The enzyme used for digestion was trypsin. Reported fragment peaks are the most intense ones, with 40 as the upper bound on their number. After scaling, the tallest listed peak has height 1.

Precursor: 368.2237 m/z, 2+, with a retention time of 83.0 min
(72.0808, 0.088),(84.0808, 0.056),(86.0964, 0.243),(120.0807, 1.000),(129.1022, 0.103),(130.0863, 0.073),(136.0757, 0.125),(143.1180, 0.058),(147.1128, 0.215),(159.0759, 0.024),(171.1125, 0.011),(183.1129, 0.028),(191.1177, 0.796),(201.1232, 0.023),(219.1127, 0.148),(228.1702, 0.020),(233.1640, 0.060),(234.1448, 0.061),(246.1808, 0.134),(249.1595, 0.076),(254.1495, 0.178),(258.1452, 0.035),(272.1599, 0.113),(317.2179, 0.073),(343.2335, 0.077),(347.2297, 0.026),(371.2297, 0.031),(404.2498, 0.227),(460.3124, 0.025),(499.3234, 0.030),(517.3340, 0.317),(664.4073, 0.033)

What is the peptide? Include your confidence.
AFLSAVK - 99%

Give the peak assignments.
imm(V) (72.0808), imm(K-NH3) (84.0808), imm(L/I) (86.0964), imm(F) (120.0807), y1-H2O (129.1022), y1-NH3 (130.0863), internal AV-CO (143.1180), y1 (147.1128), internal SA (159.0759), internal AV (171.1125), internal LS-H2O (183.1129), a2 (191.1177), internal LS (201.1232), b2 (219.1127), y2-H2O (228.1702), y2 (246.1808), internal LSA-H2O (254.1495), internal SAV (258.1452), internal LSA (272.1599), y3 (317.2179), internal LSAV (371.2297), y4 (404.2498), y5-H2O (499.3234), y5 (517.3340), y6 (664.4073)

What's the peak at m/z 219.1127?
You are looking at b2 at m/z 219.1127, which corresponds to the first 2 residues (AF), charge 1+.

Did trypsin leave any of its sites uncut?
No, none.

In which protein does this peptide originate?
DNA-directed RNA polymerase subunit alpha (rpoA, P56001, Helicobacter pylori), residues 219 to 225.